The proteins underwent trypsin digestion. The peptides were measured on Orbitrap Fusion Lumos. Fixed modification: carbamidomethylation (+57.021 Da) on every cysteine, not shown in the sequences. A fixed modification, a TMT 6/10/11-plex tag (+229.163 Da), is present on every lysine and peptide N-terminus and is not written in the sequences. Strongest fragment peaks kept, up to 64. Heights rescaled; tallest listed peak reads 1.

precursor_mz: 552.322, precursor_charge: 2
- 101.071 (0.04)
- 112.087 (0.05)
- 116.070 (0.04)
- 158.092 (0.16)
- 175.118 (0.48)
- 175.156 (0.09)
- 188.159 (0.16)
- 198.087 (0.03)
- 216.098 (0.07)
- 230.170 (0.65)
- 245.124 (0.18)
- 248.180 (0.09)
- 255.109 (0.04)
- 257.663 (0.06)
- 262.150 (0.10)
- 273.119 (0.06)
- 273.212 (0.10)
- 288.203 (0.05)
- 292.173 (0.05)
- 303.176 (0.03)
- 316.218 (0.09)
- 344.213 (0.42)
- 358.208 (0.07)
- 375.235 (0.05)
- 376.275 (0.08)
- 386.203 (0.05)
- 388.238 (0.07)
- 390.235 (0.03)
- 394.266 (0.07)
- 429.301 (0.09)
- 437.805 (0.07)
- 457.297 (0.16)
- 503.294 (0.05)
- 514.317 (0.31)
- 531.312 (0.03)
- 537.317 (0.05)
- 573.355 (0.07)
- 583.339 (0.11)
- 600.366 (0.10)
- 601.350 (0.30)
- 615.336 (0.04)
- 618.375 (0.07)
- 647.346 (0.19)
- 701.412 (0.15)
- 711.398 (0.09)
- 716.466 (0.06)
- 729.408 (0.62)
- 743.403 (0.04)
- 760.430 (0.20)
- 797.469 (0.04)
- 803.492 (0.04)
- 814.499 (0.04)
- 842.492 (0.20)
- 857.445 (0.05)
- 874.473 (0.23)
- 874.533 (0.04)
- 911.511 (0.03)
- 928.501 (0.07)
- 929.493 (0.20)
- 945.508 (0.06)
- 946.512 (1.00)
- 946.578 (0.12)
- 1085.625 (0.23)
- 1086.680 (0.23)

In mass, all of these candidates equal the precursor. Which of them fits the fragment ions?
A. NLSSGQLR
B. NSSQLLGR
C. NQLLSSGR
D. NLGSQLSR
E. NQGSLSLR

(D)

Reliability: 0.99
Annotated peaks:
| m/z | ion |
|---|---|
| 175.118 | y1 |
| 262.150 | y2 |
| 375.235 | y3 |
| 503.294 | y4 |
| 647.346 | y6 |
| 760.430 | y7 |
| 344.213 | b1 |
| 457.297 | b2 |
| 514.317 | b3 |
| 601.350 | b4 |
| 729.408 | b5 |
| 842.492 | b6 |
| 158.092 | y1-NH3 |
| 245.124 | y2-NH3 |
| 358.208 | y3-NH3 |
| 743.403 | y7-NH3 |
| 583.339 | b4-H2O |
| 711.398 | b5-H2O |
| 911.511 | b7-H2O |
| 316.218 | a1 |
| 429.301 | a2 |
| 573.355 | a4 |
| 701.412 | a5 |
| 814.499 | a6 |
| 198.087 | internal SQ-H2O |
| 216.098 | internal SQ |
| 255.109 | internal GSQ-H2O |
| 273.119 | internal GSQ |
| 386.203 | internal LGSQ |
| 101.071 | Q immonium |
| 112.087 | R-NH3 immonium |
| 230.170 | whole tag |